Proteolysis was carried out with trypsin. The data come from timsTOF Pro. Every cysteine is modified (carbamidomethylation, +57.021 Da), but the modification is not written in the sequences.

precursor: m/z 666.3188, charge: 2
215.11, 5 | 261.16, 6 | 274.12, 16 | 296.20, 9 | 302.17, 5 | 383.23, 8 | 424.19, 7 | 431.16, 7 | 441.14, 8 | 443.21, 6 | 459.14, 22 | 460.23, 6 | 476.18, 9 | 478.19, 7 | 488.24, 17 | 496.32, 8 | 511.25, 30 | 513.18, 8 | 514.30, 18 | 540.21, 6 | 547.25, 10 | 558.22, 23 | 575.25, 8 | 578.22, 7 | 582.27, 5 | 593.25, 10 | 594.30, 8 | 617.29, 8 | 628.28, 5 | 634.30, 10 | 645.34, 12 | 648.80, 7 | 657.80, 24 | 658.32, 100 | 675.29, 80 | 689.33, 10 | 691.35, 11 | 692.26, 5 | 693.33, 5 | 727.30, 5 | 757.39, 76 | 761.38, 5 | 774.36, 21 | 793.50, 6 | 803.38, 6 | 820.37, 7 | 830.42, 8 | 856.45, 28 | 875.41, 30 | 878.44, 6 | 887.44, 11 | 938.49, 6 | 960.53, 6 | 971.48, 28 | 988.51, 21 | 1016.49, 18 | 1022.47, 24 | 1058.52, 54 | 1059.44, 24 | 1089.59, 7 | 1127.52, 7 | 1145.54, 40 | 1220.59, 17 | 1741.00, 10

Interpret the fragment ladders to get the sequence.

Given a precursor m/z of 666.3188 and a charge of 2+, the neutral mass equals 1330.623 Da.

y fragments, read from the C-terminus, starting with one water and one proton (19.018):
y2 261.16: +242.14 = possibly E + L/I, or K + N
y4 511.25: +250.09 = possibly S + Y
y5 658.32: +147.07 = F
y6 757.39: +99.07 = V
y7 856.45: +99.06 = V
y8 971.48: +115.03 = D
y9 1058.52: +87.04 = S
y10 1145.54: +87.02 = S
MH+ exceeds the last y ion by 186.09, corresponding to W

b series, read from the N-terminus, beginning at a proton (1.007):
b2 274.12: +273.11 = possibly C(+57.02) + L/I, or S + W
b4 476.18: +202.06 = possibly A + M, or D + S
b5 575.25: +99.07 = V

From these steps alone: WSSDVVF[250.09][242.14].

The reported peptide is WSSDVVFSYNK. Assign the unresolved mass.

Gap 250.09 -> SY (250.095)
Gap 242.14 -> NK (242.138)
Peptide mass: 1330.619 Da (calculated).

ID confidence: high, 99%
Labelled peaks:
261.16	y2+
274.12	b2+
476.18	b4+
511.25	y4+
547.25	a5+
575.25	b5+
657.80	precursor-NH3++
658.32	y5+
757.39	y6+
803.38	b7-H2O+
856.45	y7+
971.48	y8+
1058.52	y9+
1127.52	y10-H2O+
1145.54	y10+